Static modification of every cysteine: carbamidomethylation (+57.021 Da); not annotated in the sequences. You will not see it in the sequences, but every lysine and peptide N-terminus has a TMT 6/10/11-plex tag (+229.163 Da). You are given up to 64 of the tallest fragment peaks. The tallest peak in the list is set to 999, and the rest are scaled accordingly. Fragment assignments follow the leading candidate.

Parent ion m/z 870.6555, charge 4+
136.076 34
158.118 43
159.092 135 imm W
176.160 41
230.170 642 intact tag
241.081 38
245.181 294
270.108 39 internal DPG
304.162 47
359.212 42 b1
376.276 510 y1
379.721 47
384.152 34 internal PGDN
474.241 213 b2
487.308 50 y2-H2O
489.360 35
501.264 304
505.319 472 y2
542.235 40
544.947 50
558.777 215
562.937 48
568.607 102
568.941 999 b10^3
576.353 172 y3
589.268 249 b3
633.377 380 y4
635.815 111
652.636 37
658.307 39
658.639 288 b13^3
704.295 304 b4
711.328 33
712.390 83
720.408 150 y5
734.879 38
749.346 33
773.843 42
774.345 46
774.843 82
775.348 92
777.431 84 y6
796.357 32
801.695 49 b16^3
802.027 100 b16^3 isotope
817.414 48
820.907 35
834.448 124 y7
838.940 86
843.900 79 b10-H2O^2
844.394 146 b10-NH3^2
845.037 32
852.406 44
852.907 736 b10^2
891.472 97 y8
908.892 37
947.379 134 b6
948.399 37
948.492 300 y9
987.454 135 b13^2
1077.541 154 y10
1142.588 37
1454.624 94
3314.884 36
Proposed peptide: EDDDNEKREDPGDNWEEGGGGSGAEK
Confidence: 99%
Also possible: none close
Modified residues: only the fixed ones
Calculated monoisotopic mass: 3478.5965 Da
Precursor mass error: -1.0 ppm
Bonds covered: 17 of 25
Protein match: Protein CDV3 (Cdv3, Q4VAA2)

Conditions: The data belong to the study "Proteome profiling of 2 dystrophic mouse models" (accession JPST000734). Derived from Mus musculus. Experimental condition: strain: C57BL/6 background; material: tibialis anterior muscle; health: mixed: healthy and Duchenne muscular dystrophy models; multiplexed genotypes: wild type, mdx, mdx52 (3 mice each); fraction: IEF fraction 07. The protease used was trypsin. Acquisition: HCD on Q Exactive.